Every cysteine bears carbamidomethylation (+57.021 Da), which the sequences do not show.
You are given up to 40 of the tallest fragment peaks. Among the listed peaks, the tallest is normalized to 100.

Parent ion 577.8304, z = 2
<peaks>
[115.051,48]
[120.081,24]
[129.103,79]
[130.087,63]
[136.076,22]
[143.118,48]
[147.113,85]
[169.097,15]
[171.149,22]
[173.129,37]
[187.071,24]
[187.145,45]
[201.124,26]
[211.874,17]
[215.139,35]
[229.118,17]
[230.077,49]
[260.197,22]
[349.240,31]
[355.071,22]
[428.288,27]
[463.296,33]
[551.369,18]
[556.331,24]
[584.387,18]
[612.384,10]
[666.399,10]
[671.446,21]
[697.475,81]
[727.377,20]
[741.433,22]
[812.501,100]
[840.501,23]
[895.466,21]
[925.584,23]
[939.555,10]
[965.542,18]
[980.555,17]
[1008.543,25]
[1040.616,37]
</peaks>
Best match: [Carbamyl]-ADLDLRPALK, moderate, 80%; else anything else, very low, 20%
Precursor neutral mass: 1153.646 Da
Labelled peaks: 115.05: b1, 129.10: y1-H2O, 130.09: y1-NH3, 147.11: y1, 169.10: internal PA, 201.12: internal DL-CO, 229.12: internal DL, 230.08: b2, 260.20: y2, 349.24: y6++, 428.29: y4, 463.30: y8++, 584.39: y5, 697.48: y6, 727.38: b6, 812.50: y7, 895.47: b8, 925.58: y8, 980.56: a9, 1008.54: b9, 1040.62: y9

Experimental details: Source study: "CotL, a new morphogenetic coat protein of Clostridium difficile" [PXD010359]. Source species: Clostridioides difficile 630. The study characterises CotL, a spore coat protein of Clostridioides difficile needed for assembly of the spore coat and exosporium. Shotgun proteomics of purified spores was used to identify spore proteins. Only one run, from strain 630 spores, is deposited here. Protease: trypsin. The mass spectrometer used was Q Exactive HF, with HCD as the fragmentation method.